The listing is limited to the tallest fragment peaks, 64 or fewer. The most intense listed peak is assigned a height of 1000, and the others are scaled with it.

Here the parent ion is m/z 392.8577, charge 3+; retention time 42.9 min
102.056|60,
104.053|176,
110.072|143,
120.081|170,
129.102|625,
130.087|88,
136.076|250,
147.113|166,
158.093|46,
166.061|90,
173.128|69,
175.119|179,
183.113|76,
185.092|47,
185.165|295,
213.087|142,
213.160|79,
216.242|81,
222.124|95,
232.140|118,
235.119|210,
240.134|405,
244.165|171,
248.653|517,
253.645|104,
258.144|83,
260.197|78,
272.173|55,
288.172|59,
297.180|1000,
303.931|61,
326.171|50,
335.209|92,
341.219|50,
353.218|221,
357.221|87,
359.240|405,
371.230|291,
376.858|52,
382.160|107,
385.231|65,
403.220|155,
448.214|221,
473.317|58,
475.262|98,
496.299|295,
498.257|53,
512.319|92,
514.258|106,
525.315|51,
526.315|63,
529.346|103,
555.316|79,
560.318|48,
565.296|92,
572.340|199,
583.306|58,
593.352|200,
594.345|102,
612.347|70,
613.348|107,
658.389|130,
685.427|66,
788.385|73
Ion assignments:
ion	m/z
y_1 +K	147.11
y_2 +L	260.20
y_6	788.39
y_1-H2O	129.10
y_1-NH3	130.09
y_8-H2O^2	514.26
Imm-E	102.06
Imm-M	104.05
Imm-Y	136.08
Best match: MEKDYSYLK (0.90)
Modified residues: none | Molecular formula: C53H81N11O17S | Share of listed intensity explained: 17% | Bonds covered: 3 of 8 | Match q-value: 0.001 | From protein: Cytospin-B (Specc1, Q5SXY1) | Location: 622-630 | Order taken from the database: M1-K3, D4-Y7

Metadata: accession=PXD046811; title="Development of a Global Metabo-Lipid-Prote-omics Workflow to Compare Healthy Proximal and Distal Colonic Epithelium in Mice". The sample is from Mus musculus. Experimental condition: genotype: wild type; health: healthy. Digested with trypsin. For these measurements the instrument was Q Exactive HF-X and fragmentation was done by HCD.